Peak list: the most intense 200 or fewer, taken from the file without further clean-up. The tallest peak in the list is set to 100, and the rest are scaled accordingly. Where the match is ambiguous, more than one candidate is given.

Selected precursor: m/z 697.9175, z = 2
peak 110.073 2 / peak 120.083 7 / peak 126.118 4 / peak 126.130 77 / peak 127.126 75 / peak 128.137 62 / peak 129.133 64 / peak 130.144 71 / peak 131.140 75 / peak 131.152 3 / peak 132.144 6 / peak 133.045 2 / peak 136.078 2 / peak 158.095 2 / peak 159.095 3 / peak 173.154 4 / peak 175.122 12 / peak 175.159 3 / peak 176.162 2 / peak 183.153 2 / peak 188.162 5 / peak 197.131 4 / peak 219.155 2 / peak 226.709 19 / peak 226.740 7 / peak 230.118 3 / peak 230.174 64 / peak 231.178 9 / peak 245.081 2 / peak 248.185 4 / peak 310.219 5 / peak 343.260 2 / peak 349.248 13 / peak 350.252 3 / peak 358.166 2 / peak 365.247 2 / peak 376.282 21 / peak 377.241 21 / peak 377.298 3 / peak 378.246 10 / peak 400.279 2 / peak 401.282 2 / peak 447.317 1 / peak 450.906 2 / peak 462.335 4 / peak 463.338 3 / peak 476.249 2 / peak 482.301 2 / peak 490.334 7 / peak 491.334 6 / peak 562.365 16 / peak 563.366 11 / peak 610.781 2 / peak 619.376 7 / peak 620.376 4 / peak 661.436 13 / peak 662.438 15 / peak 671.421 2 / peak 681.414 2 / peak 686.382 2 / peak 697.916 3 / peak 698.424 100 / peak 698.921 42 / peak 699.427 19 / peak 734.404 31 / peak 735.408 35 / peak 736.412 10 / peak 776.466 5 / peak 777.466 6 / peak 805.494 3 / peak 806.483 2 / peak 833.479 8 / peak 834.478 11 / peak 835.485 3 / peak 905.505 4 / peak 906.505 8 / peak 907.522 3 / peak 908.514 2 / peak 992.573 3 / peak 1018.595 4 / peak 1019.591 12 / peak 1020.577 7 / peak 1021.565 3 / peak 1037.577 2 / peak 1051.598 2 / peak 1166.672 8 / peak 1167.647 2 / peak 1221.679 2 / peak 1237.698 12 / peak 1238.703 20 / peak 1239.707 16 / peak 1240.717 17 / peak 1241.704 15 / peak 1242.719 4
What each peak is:
y1	376.282
y2	562.365
y3	661.436
y4	776.466
y5	905.505
y6	1018.595
b1	377.241
b2	490.334
b3	619.376
b4	734.404
b5	833.479
a1	349.248
a2	462.335
precursor++	697.916
internal IED	358.166
imm. F	120.083
imm. W	159.095
tag ion	230.174
tag reporter	126.118
tag reporter	126.130
tag reporter	127.126
tag reporter	128.137
tag reporter	129.133
tag reporter	130.144
tag reporter	131.140
tag reporter	131.152
tag reporter iso1	132.144
tag ion iso1	231.178
a1 iso1	350.252
b1 iso1	378.246
y2 iso1	563.366
b3 iso1	620.376
Peptide candidates:
1. [+229.1629]-FIEDVWK[+229.1629] (prob. 99%)
PTMs: a TMT 6/10/11-plex tag on the N-terminus and a TMT 6/10/11-plex tag on K7
Formula: C62[13C]8H105N11[15N]2O16
Explained intensity: 58%
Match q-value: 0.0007
Residues whose order the peaks leave open: none

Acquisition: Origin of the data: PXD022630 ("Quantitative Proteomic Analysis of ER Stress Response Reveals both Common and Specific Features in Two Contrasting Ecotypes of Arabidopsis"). Sample organism: Arabidopsis thaliana. Sample details: material: whole seedlings. Protein cleavage by trypsin. The instrument was Q Exactive, and the fragmentation method was HCD.